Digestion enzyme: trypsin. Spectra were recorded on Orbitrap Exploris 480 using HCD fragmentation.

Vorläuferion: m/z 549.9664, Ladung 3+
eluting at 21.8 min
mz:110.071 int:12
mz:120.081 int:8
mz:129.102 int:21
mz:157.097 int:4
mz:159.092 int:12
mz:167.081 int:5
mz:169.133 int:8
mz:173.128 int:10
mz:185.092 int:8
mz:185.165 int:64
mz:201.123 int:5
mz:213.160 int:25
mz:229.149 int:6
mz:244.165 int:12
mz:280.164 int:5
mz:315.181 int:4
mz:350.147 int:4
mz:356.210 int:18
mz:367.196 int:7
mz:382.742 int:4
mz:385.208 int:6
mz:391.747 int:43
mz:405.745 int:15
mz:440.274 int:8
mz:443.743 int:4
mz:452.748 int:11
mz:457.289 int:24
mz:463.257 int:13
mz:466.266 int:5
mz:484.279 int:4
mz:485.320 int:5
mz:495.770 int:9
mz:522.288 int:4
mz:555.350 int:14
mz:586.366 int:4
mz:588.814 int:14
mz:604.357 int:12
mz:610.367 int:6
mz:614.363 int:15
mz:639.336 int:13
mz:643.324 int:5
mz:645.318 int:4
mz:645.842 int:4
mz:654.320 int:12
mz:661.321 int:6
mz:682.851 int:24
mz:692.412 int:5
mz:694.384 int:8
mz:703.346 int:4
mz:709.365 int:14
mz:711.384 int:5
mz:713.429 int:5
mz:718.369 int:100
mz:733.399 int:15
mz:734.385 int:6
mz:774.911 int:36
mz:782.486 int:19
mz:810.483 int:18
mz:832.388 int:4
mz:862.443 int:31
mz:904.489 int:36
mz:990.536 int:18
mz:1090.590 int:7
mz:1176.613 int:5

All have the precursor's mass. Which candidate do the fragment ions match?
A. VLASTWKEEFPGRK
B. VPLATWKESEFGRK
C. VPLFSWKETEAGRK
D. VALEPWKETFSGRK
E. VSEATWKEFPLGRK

A, VLASTWKEEFPGRK.

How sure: 0.99
Assignments: {"y4": 457.289, "y4 2+": 229.149, "y5": 604.357, "y6": 733.399, "y7": 862.443, "y8": 990.536, "y8 2+": 495.770, "y9": 1176.613, "y9 2+": 588.814, "y10 2+": 639.336, "y11 2+": 682.851, "y12 2+": 718.369, "y13 2+": 774.911, "b2": 213.160, "y1-H2O": 129.102, "y12-H2O 2+": 709.365, "a2": 185.165, "internal WK": 315.181, "immonium F": 120.081, "immonium W": 159.092}
Likely interfering peptide: SIRKEPVPSLSVPDHPLTPK (4+, m/z 550.06): b2 201.123, y2 244.165, b4 485.320, y5 555.350, b5 614.363, y6 692.412, b7 810.483, y8 904.489, y10 1090.590